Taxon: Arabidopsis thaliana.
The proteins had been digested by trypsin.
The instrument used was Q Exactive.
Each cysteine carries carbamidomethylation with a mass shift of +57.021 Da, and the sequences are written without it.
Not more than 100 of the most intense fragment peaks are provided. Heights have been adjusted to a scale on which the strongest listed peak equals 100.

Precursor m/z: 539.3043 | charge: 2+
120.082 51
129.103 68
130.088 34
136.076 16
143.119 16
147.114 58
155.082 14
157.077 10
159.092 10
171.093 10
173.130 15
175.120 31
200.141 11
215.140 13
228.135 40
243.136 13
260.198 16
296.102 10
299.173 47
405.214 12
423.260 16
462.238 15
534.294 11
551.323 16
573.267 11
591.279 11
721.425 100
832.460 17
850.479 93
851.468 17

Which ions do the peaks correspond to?
147.114 = y1 +K | 260.198 = y2 +I | 423.260 = y3 +Y | 551.323 = y4 +Q | 721.425 = y6 +GI | 850.479 = y7 +E | 228.135 = b3 +GGL | 129.103 = y1-18 | 130.088 = y1-17 | 534.294 = y4-17 | 832.460 = y7-18 | 200.141 = a3 | 215.140 = internal-LE-28 | 243.136 = internal-LE | 299.173 = internal-GIQ | 405.214 = internal-IQY | 462.238 = internal-GIQY | 136.076 = immonium Y

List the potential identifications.
GGLEGIQYIK (0.99)

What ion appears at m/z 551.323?
The ion y4 accounts for m/z 551.323: the last 4 residues (QYIK), charge 1+.

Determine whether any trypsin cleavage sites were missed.
None were missed.

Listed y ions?
y1, y2, y3, y4, y6 and y7.

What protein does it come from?
Jacalin-related lectin 9 (JAL9, F4IB95), residues 53 to 62; the same sequence is also encoded elsewhere (other genes: 9).